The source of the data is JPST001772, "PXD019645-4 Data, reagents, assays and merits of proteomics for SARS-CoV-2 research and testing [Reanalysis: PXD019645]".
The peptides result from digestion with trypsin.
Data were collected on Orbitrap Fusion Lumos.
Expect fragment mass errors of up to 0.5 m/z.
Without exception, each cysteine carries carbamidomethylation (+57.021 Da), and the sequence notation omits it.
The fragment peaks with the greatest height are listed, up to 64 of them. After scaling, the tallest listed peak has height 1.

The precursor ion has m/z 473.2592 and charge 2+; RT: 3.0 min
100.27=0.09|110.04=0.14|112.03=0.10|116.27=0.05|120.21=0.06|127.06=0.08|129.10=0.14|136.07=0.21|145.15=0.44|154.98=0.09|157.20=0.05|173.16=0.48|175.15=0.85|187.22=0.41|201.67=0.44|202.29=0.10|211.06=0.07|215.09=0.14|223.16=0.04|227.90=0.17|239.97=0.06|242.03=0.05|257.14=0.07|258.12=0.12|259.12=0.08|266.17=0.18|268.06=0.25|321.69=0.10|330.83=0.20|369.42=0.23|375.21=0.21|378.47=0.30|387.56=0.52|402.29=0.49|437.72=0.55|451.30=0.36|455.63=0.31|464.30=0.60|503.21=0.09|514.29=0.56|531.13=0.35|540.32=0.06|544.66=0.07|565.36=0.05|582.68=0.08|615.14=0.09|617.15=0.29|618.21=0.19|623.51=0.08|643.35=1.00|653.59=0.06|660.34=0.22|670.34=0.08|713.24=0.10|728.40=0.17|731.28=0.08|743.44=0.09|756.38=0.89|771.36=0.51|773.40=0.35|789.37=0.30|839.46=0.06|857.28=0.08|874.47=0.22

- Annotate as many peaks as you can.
  y1 +R (175.15); y3 +AR (402.29); y4 +E (531.13); y4^2 (266.17); y5 +E (660.34); y5^2 (330.83); y6 +L (773.40); y6^2 (387.56); y7 +T (874.47); y7^2 (437.72); b2 +AT (173.16); b7 (771.36); y1-H2O (157.20); y4-H2O^2 (257.14); a2 (145.15); a3 (258.12); a7 (743.44); prec-H2O^2 (464.30)

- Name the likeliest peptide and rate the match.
  1) ATLEEARR: 0.99